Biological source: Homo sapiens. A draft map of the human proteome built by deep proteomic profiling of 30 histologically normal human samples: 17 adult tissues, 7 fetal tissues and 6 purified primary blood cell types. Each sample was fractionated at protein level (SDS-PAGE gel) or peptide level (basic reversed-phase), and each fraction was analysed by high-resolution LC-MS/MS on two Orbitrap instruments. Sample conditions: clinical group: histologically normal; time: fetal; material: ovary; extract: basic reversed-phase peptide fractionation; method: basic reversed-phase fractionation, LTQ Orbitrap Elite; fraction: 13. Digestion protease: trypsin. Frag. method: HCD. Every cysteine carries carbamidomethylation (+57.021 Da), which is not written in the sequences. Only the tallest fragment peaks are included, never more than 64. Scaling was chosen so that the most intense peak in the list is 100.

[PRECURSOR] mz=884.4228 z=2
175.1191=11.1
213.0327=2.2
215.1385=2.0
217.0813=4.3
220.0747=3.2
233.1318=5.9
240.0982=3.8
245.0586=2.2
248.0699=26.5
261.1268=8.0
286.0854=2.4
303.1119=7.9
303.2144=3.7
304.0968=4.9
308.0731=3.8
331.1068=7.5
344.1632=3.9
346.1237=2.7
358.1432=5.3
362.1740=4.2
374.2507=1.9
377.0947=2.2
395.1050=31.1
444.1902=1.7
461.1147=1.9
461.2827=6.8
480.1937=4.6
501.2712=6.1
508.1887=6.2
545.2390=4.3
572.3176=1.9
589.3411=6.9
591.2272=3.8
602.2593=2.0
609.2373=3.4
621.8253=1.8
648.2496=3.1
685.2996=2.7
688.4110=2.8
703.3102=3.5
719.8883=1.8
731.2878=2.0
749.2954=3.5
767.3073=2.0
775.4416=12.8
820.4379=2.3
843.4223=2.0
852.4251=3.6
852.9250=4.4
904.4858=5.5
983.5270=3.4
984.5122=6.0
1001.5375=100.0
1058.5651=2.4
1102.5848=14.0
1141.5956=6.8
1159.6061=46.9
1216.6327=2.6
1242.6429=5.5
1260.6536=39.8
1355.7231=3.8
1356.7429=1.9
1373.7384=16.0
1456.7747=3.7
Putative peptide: SCM[Oxidation]LTGTPESVQSAKR
Certainty: high
Other candidates: nothing close
Mods: oxidation on M3 | Monoisotopic mass: 1766.8291 Da | Intensity explained: 90% | Bond coverage: 14 of 15 | From protein: Far upstream element-binding protein 1 (FUBP1, Q96AE4)
Peaks accounted for:
175.1191=11.1 y1
213.0327=2.2 none
215.1385=2.0 LT internal
217.0813=4.3 ES internal
220.0747=3.2 a2
233.1318=5.9 M[Oxidation]L-CO internal
240.0982=3.8 none
245.0586=2.2 none
248.0699=26.5 b2
261.1268=8.0 M[Oxidation]L internal
286.0854=2.4 none
303.1119=7.9 none
303.2144=3.7 y2
304.0968=4.9 none
308.0731=3.8 CM[Oxidation] internal
331.1068=7.5 b3-CH4SO
344.1632=3.9 M[Oxidation]LT-H2O internal
346.1237=2.7 none
358.1432=5.3 none
362.1740=4.2 M[Oxidation]LT internal
374.2507=1.9 y3
377.0947=2.2 b3-H2O
395.1050=31.1 b3
444.1902=1.7 b4-CH4SO
461.1147=1.9 none
461.2827=6.8 y4
480.1937=4.6 a4
501.2712=6.1 y9 2+
508.1887=6.2 b4
545.2390=4.3 b5-CH4SO
572.3176=1.9 y5-NH3
589.3411=6.9 y5
591.2272=3.8 b5-H2O
602.2593=2.0 b6-CH4SO
609.2373=3.4 b5
621.8253=1.8 y12-H2O 2+
648.2496=3.1 b6-H2O
685.2996=2.7 none
688.4110=2.8 y6
703.3102=3.5 b7-CH4SO
719.8883=1.8 none
731.2878=2.0 none
749.2954=3.5 b7-H2O
767.3073=2.0 b7
775.4416=12.8 y7
820.4379=2.3 none
843.4223=2.0 none
852.4251=3.6 precursor-CH4SO 2+
852.9250=4.4 precursor-CH4SO 2+ isotope
904.4858=5.5 y8
983.5270=3.4 y9-H2O
984.5122=6.0 y9-NH3
1001.5375=100.0 y9
1058.5651=2.4 none
1102.5848=14.0 y10
1141.5956=6.8 y11-H2O
1159.6061=46.9 y11
1216.6327=2.6 none
1242.6429=5.5 y12-H2O
1260.6536=39.8 y12
1355.7231=3.8 y13-H2O
1356.7429=1.9 none
1373.7384=16.0 y13
1456.7747=3.7 y14-CH4SO